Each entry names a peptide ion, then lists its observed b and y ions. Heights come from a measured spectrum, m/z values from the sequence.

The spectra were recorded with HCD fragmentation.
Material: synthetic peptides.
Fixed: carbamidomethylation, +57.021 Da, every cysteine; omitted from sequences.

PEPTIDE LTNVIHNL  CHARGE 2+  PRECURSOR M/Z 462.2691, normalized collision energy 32
• mass_to_charge 132.102 ab 4 ann y1
• mass_to_charge 215.139 ab 26 ann b2
• mass_to_charge 246.145 ab 10 ann y2
• mass_to_charge 329.182 ab 7 ann b3
• mass_to_charge 383.204 ab 100 ann y3
• mass_to_charge 396.722 ab 2 ann b7^2+
• mass_to_charge 428.250 ab 7 ann b4
• mass_to_charge 496.288 ab 30 ann y4
• mass_to_charge 541.334 ab 1 ann b5
• mass_to_charge 595.356 ab 15 ann y5
• mass_to_charge 709.399 ab 38 ann y6
• mass_to_charge 792.436 ab 5 ann b7
• mass_to_charge 810.447 ab 31 ann y7

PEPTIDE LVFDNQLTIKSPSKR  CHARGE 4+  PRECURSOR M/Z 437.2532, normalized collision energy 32
• mass_to_charge 175.119 ab 30 ann y1
• mass_to_charge 213.160 ab 37 ann b2
• mass_to_charge 244.153 ab 6 ann y4^2+
• mass_to_charge 287.669 ab 7 ann y5^2+
• mass_to_charge 303.214 ab 2 ann y2
• mass_to_charge 306.191 ab 2 ann y8^3+
• mass_to_charge 351.716 ab 24 ann y6^2+
• mass_to_charge 360.228 ab 2 ann b3
• mass_to_charge 390.246 ab 6 ann y3
• mass_to_charge 408.259 ab 11 ann y7^2+
• mass_to_charge 424.586 ab 1 ann y11^3+
• mass_to_charge 458.782 ab 47 ann y8^2+
• mass_to_charge 475.255 ab 18 ann b4
• mass_to_charge 487.299 ab 58 ann y4
• mass_to_charge 511.951 ab 4 ann y13^3+
• mass_to_charge 515.324 ab 32 ann y9^2+
• mass_to_charge 574.331 ab 97 ann y5
• mass_to_charge 579.354 ab 11 ann y10^2+
• mass_to_charge 589.298 ab 4 ann b5
• mass_to_charge 636.375 ab 53 ann y11^2+
• mass_to_charge 693.889 ab 100 ann y12^2+
• mass_to_charge 702.426 ab 76 ann y6
• mass_to_charge 717.357 ab 6 ann b6
• mass_to_charge 767.423 ab 16 ann y13^2+
• mass_to_charge 786.443 ab 1 ann b14^2+
• mass_to_charge 815.510 ab 21 ann y7
• mass_to_charge 916.557 ab 35 ann y8
• mass_to_charge 1029.641 ab 11 ann y9

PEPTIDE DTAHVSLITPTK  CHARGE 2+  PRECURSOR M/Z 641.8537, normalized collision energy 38
• mass_to_charge 147.113 ab 34 ann y1
• mass_to_charge 217.082 ab 7 ann b2
• mass_to_charge 248.160 ab 39 ann y2
• mass_to_charge 345.213 ab 100 ann y3
• mass_to_charge 425.178 ab 79 ann b4
• mass_to_charge 446.261 ab 29 ann y4
• mass_to_charge 469.751 ab 2 ann b9^2+
• mass_to_charge 498.298 ab 7 ann y9^2+
• mass_to_charge 524.246 ab 42 ann b5
• mass_to_charge 533.816 ab 2 ann y10^2+
• mass_to_charge 559.345 ab 5 ann y5
• mass_to_charge 611.278 ab 35 ann b6
• mass_to_charge 672.429 ab 3 ann y6
• mass_to_charge 724.362 ab 20 ann b7
• mass_to_charge 759.461 ab 19 ann y7
• mass_to_charge 837.446 ab 9 ann b8
• mass_to_charge 858.529 ab 11 ann y8
• mass_to_charge 938.494 ab 2 ann b9
• mass_to_charge 995.588 ab 3 ann y9

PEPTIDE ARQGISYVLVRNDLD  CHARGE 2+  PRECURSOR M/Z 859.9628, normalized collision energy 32
• mass_to_charge 228.146 ab 6 ann b2
• mass_to_charge 413.226 ab 2 ann b4
• mass_to_charge 613.342 ab 3 ann b6
• mass_to_charge 622.367 ab 8 ann b11^2+
• mass_to_charge 632.300 ab 6 ann y5
• mass_to_charge 679.389 ab 4 ann b12^2+
• mass_to_charge 736.902 ab 100 ann b13^2+
• mass_to_charge 776.405 ab 3 ann b7
• mass_to_charge 793.444 ab 19 ann b14^2+
• mass_to_charge 844.452 ab 4 ann y7
• mass_to_charge 875.473 ab 7 ann b8
• mass_to_charge 943.521 ab 4 ann y8
• mass_to_charge 988.557 ab 7 ann b9
• mass_to_charge 1087.626 ab 4 ann b10
• mass_to_charge 1106.584 ab 3 ann y9
• mass_to_charge 1193.616 ab 9 ann y10
• mass_to_charge 1363.722 ab 6 ann y12
• mass_to_charge 1491.780 ab 4 ann y13

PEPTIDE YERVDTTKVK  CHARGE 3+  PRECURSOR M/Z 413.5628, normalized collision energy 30
• mass_to_charge 147.113 ab 21 ann y1
• mass_to_charge 225.111 ab 3 ann b3^2+
• mass_to_charge 238.166 ab 3 ann y4^2+
• mass_to_charge 246.181 ab 20 ann y2
• mass_to_charge 288.689 ab 9 ann y5^2+
• mass_to_charge 293.113 ab 4 ann b2
• mass_to_charge 332.158 ab 9 ann b5^2+
• mass_to_charge 374.276 ab 12 ann y3
• mass_to_charge 449.214 ab 8 ann b3
• mass_to_charge 473.788 ab 26 ann y8^2+
• mass_to_charge 475.324 ab 17 ann y4
• mass_to_charge 538.309 ab 100 ann y9^2+
• mass_to_charge 546.788 ab 6 ann b9^2+
• mass_to_charge 548.283 ab 2 ann b4
• mass_to_charge 576.372 ab 12 ann y5
• mass_to_charge 663.310 ab 23 ann b5
• mass_to_charge 691.398 ab 5 ann y6
• mass_to_charge 764.357 ab 5 ann b6
• mass_to_charge 790.467 ab 2 ann y7
• mass_to_charge 865.405 ab 5 ann b7
• mass_to_charge 993.500 ab 2 ann b8